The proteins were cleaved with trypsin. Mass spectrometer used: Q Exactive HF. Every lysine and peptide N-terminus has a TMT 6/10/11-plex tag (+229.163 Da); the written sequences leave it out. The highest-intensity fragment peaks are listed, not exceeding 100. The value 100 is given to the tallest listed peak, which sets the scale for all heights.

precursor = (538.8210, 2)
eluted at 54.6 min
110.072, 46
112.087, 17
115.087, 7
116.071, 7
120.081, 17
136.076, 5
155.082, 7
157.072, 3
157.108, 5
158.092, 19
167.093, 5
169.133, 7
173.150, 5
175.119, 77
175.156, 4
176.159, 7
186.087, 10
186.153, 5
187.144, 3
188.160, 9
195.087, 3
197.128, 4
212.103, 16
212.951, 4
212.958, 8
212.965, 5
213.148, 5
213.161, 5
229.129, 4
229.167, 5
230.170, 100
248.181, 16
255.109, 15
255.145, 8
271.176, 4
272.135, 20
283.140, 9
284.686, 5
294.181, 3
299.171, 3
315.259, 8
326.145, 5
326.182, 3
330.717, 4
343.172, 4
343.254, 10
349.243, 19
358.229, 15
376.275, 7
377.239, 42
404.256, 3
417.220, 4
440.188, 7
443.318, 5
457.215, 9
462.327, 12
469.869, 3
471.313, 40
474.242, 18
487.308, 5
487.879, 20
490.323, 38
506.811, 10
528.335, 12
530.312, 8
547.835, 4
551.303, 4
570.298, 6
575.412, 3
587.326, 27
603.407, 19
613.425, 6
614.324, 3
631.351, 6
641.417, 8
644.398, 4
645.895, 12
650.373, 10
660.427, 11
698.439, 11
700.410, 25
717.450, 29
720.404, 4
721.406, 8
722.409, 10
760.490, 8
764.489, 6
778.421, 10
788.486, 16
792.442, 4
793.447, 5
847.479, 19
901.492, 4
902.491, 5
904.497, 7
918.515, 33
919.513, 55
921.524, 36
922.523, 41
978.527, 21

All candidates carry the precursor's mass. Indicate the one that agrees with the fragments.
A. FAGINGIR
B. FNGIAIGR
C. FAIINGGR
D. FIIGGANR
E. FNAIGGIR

Option D: FIIGGANR. Ion matches (b and y): 3 for A, 3 for B, 4 for C, 11 for D and 3 for E.

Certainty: 0.99
Peak identities: 230.170 [cleaved tag], 175.119 [y1], 377.239 [b1], 490.323 [b2], 717.450 [b5], 587.326 [y6], 700.410 [y7], 272.135 [y2-NH3], 349.243 [a1], 603.407 [b3], 158.092 [y1-NH3], 474.242 [y5], 112.087 [Imm-R-NH3], 120.081 [Imm-F], 788.486 [b6], 462.327 [a2], 660.427 [b4], 186.087 [int(GGA)], 457.215 [y5-NH3], 760.490 [a6], 530.312 [precursor-NH3++], 570.298 [y6-NH3], 157.108 [y1-H2O], 417.220 [y4], 343.172 [y3-NH3], 575.412 [a3], 299.171 [int(IGGA)]